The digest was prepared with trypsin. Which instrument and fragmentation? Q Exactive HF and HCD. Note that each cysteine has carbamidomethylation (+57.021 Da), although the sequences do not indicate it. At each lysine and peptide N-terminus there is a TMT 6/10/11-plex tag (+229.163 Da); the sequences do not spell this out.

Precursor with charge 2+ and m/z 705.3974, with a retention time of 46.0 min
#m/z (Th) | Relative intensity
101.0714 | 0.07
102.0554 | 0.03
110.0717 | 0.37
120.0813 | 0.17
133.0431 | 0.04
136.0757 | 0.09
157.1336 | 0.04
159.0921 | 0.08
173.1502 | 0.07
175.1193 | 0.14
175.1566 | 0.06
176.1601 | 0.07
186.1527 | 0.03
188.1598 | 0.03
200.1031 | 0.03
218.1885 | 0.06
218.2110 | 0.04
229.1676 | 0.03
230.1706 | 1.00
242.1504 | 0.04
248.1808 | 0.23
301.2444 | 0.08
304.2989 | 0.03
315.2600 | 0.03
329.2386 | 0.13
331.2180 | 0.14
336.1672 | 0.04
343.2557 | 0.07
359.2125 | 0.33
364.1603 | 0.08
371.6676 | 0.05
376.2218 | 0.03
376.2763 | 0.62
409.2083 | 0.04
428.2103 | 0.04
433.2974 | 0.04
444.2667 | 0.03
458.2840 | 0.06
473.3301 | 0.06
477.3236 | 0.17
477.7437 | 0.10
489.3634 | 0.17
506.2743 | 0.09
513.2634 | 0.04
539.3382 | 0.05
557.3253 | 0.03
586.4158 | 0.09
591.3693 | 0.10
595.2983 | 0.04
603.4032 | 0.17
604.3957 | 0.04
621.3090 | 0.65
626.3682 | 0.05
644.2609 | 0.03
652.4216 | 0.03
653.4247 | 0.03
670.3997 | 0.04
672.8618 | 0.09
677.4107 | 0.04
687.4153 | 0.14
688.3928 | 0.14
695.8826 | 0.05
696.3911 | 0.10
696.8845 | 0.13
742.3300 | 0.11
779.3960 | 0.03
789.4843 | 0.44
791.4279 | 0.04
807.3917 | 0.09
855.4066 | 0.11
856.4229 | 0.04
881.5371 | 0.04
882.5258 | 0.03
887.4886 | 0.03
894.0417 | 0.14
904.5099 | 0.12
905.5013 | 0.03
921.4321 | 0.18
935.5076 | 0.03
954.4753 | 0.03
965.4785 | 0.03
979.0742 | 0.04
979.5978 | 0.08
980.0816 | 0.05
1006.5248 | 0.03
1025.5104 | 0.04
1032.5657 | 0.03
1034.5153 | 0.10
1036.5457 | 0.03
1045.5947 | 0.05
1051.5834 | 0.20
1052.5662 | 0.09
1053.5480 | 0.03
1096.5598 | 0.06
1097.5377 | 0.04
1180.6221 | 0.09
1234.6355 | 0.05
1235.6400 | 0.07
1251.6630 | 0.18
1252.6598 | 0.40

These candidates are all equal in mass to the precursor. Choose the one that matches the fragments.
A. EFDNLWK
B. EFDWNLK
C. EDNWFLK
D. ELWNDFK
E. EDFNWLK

Option B, EFDWNLK. The b and y ion matches total 8 for A, 11 for B, 6 for C, 4 for D and 8 for E.

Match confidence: 0.99
Assigned peaks: 102.06 -> imm E, 120.08 -> imm F, 159.09 -> imm W, 230.17 -> whole tag, 331.22 -> a1, 359.21 -> b1, 376.28 -> y1, 489.36 -> y2, 603.40 -> y3, 621.31 -> b3, 696.39 -> parent-H2O++, 696.88 -> parent-NH3++, 779.40 -> a4, 789.48 -> y4, 807.39 -> b4, 887.49 -> y5-NH3, 904.51 -> y5, 921.43 -> b5, 1006.52 -> a6, 1034.52 -> b6, 1051.58 -> y6